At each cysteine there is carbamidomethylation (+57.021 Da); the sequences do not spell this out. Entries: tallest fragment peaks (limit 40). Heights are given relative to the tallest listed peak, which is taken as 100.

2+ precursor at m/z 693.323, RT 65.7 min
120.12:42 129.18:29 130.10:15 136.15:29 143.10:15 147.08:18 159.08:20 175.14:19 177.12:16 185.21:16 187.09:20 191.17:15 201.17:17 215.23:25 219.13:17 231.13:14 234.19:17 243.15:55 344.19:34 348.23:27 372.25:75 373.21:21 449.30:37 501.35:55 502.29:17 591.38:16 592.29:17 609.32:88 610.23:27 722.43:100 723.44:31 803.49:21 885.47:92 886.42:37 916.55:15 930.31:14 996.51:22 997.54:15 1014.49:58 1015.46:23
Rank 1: (pyro)-QFIEYLCTNSK
Confidence in the match: 99%
Modifications: cyclisation to pyroglutamate on the N-terminus
Molecular formula: C62H92N14O20S
Calculated monoisotopic mass: 1384.6333 Da
Bonds covered: 8 of 10
Observed mass: 1384.631 Da
Ions assigned:
120.12 42 imm F
129.18 29 y1-H2O
130.10 15 none
136.15 29 imm Y
143.10 15 none
147.08 18 y1
159.08 20 none
175.14 19 none
177.12 16 none
185.21 16 none
187.09 20 none
191.17 15 none
201.17 17 none
215.23 25 none
219.13 17 none
231.13 14 a2
234.19 17 y2
243.15 55 none
344.19 34 a3
348.23 27 y3
372.25 75 b3
373.21 21 b3 13C
449.30 37 y4
501.35 55 b4
502.29 17 b4 13C
591.38 16 y5-H2O
592.29 17 y5-NH3
609.32 88 y5
610.23 27 y5 13C
722.43 100 y6
723.44 31 y6 13C
803.49 21 none
885.47 92 y7
886.42 37 y7 13C
916.55 15 none
930.31 14 none
996.51 22 y8-H2O
997.54 15 y8-H2O 13C
1014.49 58 y8
1015.46 23 y8 13C

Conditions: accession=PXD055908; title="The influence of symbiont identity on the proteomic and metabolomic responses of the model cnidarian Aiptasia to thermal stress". Organism: Exaiptasia diaphana. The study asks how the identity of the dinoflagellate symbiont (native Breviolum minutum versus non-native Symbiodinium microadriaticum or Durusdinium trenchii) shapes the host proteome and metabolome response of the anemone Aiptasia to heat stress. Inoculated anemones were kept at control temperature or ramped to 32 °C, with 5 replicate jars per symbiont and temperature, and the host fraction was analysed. The protein sample was treated with trypsin for digestion. How were the spectra acquired? On Orbitrap Fusion Lumos, using HCD. MS2 resolution: low (0.5 m/z tolerance).